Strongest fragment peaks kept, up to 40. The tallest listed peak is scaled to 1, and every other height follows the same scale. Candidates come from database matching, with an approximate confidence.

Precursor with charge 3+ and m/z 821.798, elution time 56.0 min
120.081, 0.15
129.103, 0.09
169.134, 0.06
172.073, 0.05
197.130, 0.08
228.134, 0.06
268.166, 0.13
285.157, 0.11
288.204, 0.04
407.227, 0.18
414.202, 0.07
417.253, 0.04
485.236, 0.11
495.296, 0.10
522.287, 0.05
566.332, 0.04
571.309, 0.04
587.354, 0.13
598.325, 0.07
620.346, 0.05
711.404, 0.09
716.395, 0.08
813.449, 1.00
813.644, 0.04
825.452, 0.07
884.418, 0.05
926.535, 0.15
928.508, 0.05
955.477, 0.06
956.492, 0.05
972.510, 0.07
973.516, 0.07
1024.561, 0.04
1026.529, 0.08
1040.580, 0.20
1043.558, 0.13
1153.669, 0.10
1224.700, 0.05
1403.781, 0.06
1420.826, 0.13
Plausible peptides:
* NGLEAILNFAPVALNLPEGIEIR: 99%
Modified residues: none | Elemental formula: C112H183N29O33 | Cleavages seen: 18 of 22 | Observed mass: 2462.372 Da
Fragment ions: {"120.081": "F immonium", "169.134": "PV-CO internal", "172.073": "b2+", "197.130": "PV internal", "228.134": "LN internal", "268.166": "APV internal", "285.157": "b3+", "288.204": "y2+", "407.227": "y7++", "414.202": "b4+", "417.253": "y3+", "485.236": "b5+", "495.296": "PVALN internal", "587.354": "y5+", "598.325": "b6+", "711.404": "b7+", "716.395": "y6+", "813.449": "y7+", "825.452": "b8+", "926.535": "y8+", "972.510": "b9+", "973.516": "b9+ iso1", "1026.529": "b10-NH3+", "1040.580": "y9+", "1043.558": "b10+", "1153.669": "y10+", "1224.700": "y11+", "1403.781": "y13-NH3+", "1420.826": "y13+"}

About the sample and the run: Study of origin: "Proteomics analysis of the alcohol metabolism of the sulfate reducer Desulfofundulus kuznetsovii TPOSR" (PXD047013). Source organism: Desulfofundulus sp. TPOSR. Proteins were proteolysed with trypsin. Data were collected with HCD fragmentation on Orbitrap Exploris 480.